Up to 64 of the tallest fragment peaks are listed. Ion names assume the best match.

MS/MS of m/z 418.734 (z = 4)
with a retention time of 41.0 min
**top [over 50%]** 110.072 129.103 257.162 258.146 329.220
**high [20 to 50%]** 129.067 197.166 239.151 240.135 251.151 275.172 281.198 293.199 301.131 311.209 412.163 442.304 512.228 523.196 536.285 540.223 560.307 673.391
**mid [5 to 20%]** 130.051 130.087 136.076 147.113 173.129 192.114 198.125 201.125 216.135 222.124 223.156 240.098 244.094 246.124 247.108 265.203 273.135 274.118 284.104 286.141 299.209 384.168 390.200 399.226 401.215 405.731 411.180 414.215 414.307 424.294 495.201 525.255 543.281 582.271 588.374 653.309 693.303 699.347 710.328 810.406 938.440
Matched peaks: 110.072 (imm H), 129.103 (y(1)-H2O), 130.087 (y(1)-NH3), 136.076 (imm Y), 147.113 (y(1)), 198.125 (b(2)-H2O), 216.135 (b(2)), 257.162 (y(2)-H2O), 258.146 (y(2)-NH3), 275.172 (y(2)), 286.141 (internal GLD), 311.209 (b(3)-H2O), 329.220 (b(3)), 390.200 (y(3)), 399.226 (internal LGLD), 405.731 (y(7)++), 414.215 (internal YHL), 414.307 (a(4)), 424.294 (b(4)-H2O), 442.304 (b(4)), 543.281 (y(5)-NH3), 560.307 (y(5)), 673.391 (y(6))
ID: KSLLEQYHLGLDQK [confident]
Mods: none
Formula: C75H122N20O23
Calculated monoisotopic mass: 1670.8992 Da
Protein: Beta-glucuronidase (GUSB, P08236)
Location: 563-576
Taxon: Homo sapiens
Measured neutral mass: 1670.907 Da
Order not shown by the fragments: K1-S2, E5-Y7, G10-L11

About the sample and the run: Source species: Homo sapiens. Fragmentation: HCD.